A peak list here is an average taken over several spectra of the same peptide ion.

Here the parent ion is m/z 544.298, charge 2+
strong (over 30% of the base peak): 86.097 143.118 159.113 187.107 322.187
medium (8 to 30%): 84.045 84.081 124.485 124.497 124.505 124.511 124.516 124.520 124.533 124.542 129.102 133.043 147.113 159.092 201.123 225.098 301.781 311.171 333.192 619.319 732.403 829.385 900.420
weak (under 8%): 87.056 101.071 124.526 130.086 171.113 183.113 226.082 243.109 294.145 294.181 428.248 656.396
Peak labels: immonium Q-NH3 (84.045), immonium K-NH3 (84.081), immonium L/I (86.097), immonium N (87.056), a1 (101.071), y1-H2O (129.102), y1-NH3 (130.086), y1 (147.113), immonium W (159.092), b2-H2O (225.098), b2-NH3 (226.082), b2 (243.109), y2 (333.192), y5 (619.319), y6 (732.403)
Top hit: QNIINATWK
How sure: 99%
PTMs: none | Elemental formula: C49H78N14O14 | Calculated mass: 1086.5822 Da | Intensity explained: 32% | Bond coverage: 5 of 8

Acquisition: The sample material stems from Escherichia coli. Method used for fragmentation: HCD.